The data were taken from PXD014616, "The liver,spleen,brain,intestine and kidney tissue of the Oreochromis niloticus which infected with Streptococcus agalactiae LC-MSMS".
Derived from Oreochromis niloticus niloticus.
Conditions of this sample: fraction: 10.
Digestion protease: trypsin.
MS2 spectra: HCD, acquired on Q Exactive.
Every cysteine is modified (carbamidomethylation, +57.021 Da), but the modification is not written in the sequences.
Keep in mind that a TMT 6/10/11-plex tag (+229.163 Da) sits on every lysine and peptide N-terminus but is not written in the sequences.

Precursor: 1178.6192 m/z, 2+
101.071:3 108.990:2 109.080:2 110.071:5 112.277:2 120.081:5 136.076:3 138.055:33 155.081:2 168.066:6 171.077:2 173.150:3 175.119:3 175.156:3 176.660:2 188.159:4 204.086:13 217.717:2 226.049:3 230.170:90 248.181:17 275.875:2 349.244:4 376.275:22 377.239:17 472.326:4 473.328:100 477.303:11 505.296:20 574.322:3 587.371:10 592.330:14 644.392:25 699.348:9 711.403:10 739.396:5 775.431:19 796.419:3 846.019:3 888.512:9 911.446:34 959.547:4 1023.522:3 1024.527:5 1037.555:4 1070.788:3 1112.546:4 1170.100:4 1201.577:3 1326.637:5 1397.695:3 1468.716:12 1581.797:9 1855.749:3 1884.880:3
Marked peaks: 376.275 = y1 +K; 473.328 = y2 +P; 587.371 = y3 +N; 644.392 = y4 +G; 775.431 = y5 +M; 888.512 = y6 +I; 959.547 = y7 +A; 377.239 = b1 +F; 505.296 = b2 +Q; 592.330 = b3 +S; 739.396 = b4 +F; 796.419 = b5 +G; 911.446 = b6 +D; 1024.527 = b7 +L; 1326.637 = b10 +STN; 1397.695 = b11 +A; 1468.716 = b12 +A; 1581.797 = b13 +I; 574.322 = b3-H2O; 349.244 = a1; 477.303 = a2; 711.403 = a4; 1170.100 = p-NH3²⁺; 101.071 = imm(Q); 120.081 = imm(F); 230.170 = intact tag
Suggested sequence: FQSFGDLSTNAAIMGNPK (0.99)
Chemical formula: C99[13C]8H168N24[15N]2O31S | Calculated mass: 2355.2299 Da | Matched intensity: 75% | Protein: Hemoglobin subunit epsilon 1 (HBE1, A0A669DNM1) | Position in protein: 43-60 | Taxon: Oreochromis niloticus | Neutral mass: 2355.224 Da